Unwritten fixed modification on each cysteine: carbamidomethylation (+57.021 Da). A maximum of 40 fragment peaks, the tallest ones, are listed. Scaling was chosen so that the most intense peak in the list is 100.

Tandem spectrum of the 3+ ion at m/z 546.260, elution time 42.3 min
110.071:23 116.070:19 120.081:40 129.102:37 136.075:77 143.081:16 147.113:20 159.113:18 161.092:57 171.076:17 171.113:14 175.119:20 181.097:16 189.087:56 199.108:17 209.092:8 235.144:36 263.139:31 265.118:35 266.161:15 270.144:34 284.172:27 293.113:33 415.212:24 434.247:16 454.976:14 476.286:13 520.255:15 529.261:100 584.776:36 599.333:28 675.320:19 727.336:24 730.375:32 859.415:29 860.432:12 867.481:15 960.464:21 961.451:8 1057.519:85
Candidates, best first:
* TSVYQ(deam)PTEMALMHK [secure]
PTMs: deamidation on Q5
Calculated monoisotopic mass: 1635.7637 Da
Intensity explained: 81%
Cleavages seen: 10 of 13
Protein: G-protein coupled receptor family C group 5 member C (GPRC5C, Q9NQ84)
Precursor neutral mass: 1635.758 Da
Order not fixed by the main ion series: T1-S2, Y4-Q5, A10-L11
What each peak is:
imm. H 110.071
y1-H2O 129.102
imm. Y 136.075
y1 147.113
a2 161.092
b2-H2O 171.076
internal PT-CO 171.113
internal PT-H2O 181.097
b2 189.087
internal PT 199.108
internal VY-CO 235.144
internal VY 263.139
internal YQ(deam)-CO 265.118
y2-H2O 266.161
b3-H2O 270.144
y2 284.172
internal YQ(deam) 293.113
y3 415.212
y9-H2O²⁺ 520.255
y9²⁺ 529.261
y10-H2O²⁺ 584.776
y5 599.333
y11²⁺ 675.320
y6 730.375
y7 859.415
y8 960.464
y9 1057.519

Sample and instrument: Sample from Homo sapiens. Peptides were fragmented with HCD.